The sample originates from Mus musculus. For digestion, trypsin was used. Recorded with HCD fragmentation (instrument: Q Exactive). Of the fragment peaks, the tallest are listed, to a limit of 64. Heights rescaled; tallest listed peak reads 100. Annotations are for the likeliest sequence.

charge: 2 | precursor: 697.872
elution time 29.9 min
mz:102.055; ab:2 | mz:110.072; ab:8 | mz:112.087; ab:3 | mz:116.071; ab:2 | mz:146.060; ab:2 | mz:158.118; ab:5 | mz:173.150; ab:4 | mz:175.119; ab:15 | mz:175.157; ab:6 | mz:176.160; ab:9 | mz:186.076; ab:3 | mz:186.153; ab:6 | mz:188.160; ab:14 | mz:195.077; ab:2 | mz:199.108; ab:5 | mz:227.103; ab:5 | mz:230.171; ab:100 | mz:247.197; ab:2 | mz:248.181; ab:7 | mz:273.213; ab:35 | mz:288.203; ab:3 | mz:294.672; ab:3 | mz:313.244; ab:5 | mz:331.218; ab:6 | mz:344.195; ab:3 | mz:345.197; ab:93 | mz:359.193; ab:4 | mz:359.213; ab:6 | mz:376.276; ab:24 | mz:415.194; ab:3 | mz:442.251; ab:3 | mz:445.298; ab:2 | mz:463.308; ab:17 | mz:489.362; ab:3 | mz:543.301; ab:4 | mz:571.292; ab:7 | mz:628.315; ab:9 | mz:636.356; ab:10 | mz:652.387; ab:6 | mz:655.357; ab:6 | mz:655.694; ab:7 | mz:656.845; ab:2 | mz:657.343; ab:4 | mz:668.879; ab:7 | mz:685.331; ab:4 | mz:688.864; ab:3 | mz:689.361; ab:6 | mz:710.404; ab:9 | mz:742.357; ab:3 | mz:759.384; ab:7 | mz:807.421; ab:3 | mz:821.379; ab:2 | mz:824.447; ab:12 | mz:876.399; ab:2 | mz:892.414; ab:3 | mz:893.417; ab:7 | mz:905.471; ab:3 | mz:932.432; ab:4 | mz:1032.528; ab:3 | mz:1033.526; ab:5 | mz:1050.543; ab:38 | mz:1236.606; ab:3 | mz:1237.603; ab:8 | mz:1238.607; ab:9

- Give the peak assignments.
  y1 +K(tmt): 376.276
y2 +S: 463.308
y4 +GW(kyn): 710.404
y5 +N: 824.447
y7 +PE: 1050.543
b1 +(tmt)-D: 345.197
b2 +P: 442.251
b3 +E: 571.292
b4 +N: 685.331
b5 +G: 742.357
b6 +W(kyn): 932.432
y2-H2O: 445.298
y3-NH3: 636.356
y5-NH3: 807.421
y7-H2O: 1032.528
a3: 543.301
a4: 657.343
precursor-H2O++: 688.864
precursor-NH3++: 689.361
int(PE-CO): 199.108
int(PE): 227.103
immonium E: 102.055
cleaved tag: 230.171

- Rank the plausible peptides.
    (tmt)-DPENGW(kyn)SK(tmt) [0.90]

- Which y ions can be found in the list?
  y1, y2, y4, y5 and y7.

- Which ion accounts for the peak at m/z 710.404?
  m/z 710.404 is identified as y4, representing the last 4 residues (GWSK), charge 1+.

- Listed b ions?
  b1, b2, b3, b4, b5 and b6.

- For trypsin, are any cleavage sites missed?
  Zero missed sites.